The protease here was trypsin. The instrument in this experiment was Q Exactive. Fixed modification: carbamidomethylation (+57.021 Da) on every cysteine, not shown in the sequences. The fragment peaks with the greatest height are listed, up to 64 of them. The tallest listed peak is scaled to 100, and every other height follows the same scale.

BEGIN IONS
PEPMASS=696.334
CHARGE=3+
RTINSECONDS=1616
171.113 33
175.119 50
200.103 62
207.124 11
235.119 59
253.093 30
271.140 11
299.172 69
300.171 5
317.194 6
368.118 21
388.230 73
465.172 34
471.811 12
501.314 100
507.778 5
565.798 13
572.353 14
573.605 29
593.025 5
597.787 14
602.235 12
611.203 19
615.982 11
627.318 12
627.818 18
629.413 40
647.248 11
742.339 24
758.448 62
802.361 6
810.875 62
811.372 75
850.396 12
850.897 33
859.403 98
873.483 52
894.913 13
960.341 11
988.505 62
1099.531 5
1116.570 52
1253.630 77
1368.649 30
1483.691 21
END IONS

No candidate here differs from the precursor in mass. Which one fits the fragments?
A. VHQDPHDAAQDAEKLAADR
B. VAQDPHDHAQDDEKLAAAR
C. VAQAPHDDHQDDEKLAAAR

C, VAQAPHDDHQDDEKLAAAR. Compare the matched b and y ions: 4 for A, 13 for B and 20 for C.

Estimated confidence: 99%
Peaks accounted for:
mz,ion
171.113,b(2)+
175.119,y(1)+
200.103,internal-AQ
207.124,internal-PH-CO
235.119,internal-PH
253.093,internal-HD
271.140,internal-AQA
299.172,b(3)+
300.171,y(3)-NH3+
317.194,y(3)+
388.230,y(4)+
465.172,internal-PHDD
501.314,y(5)+
602.235,internal-PHDDH
627.318,y(11)++
627.818,y(11)++ isotope
629.413,y(6)+
742.339,y(13)++
758.448,y(7)+
802.361,y(14)-NH3++
810.875,y(14)++
811.372,y(14)++ isotope
850.396,b(15)++
850.897,y(15)-NH3++
859.403,y(15)++
873.483,y(8)+
894.913,y(16)++
988.505,y(9)+
1099.531,y(10)-NH3+
1116.570,y(10)+
1253.630,y(11)+
1368.649,y(12)+
1483.691,y(13)+